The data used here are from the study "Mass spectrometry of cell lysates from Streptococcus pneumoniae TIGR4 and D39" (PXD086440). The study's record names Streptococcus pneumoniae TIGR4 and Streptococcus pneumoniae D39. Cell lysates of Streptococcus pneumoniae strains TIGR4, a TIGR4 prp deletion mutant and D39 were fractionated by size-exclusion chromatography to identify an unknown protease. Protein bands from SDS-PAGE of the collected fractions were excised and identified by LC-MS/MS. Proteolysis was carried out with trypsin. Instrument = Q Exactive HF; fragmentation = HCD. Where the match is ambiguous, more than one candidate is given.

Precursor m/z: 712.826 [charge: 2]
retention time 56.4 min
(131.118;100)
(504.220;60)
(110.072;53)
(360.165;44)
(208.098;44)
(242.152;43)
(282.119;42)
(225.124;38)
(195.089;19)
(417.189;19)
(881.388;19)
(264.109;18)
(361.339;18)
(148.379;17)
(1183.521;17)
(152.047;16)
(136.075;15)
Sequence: LQSTNDYVSGHFG (fairly confident, 90%)
Mods: none | Share of listed intensity explained: 67% | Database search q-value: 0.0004 | Neutral mass: 1423.637 Da | Order not fixed by the main ion series: L1-Q2, S3-N5, D6-V8, H11-G13
Identified fragments: 360.165 [y3] | 417.189 [y4] | 504.220 [y5] | 881.388 [y8] | 1183.521 [y11] | 242.152 [b2] | 225.124 [b2-NH3] | 195.089 [internal GH] | 264.109 [internal SGH-H2O] | 282.119 [internal SGH] | 110.072 [Imm-H] | 136.075 [Imm-Y]